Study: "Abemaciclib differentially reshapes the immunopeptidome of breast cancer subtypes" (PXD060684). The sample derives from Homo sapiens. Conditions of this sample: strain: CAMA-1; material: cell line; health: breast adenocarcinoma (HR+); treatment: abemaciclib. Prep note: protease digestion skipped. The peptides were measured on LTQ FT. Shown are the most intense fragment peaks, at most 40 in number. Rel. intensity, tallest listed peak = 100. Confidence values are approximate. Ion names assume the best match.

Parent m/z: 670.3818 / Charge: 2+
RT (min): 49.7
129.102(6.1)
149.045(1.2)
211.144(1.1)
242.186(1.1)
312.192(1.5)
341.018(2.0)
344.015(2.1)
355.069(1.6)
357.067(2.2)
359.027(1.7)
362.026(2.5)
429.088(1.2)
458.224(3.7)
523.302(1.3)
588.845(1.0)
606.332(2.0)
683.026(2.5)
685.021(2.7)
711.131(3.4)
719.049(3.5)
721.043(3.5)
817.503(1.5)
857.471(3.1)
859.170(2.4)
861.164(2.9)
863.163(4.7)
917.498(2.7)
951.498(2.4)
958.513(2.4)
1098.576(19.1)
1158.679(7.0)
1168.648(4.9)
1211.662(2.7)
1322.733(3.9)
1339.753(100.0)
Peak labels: 951.50 y8, 1098.58 y9 +F, 1211.66 y10 +I, 606.33 y10²⁺, 242.19 b2 +KI, 817.50 b7, 523.30 b9²⁺ +PM, 1158.68 b10 +L, 1339.75 precursor
Leading candidate: KIFSGRKPMLY - secure, 99%
Modified residues: none; Chemical formula: C63H102N16O14S; Backbone bonds with an ion: 6 of 10; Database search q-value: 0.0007; Protein: Carnitine O-palmitoyltransferase 1, liver isoform (CPT1A, P50416); Protein positions: 155-165; Protein's organism: Homo sapiens; Order taken from the database: S4-K7, P8-M9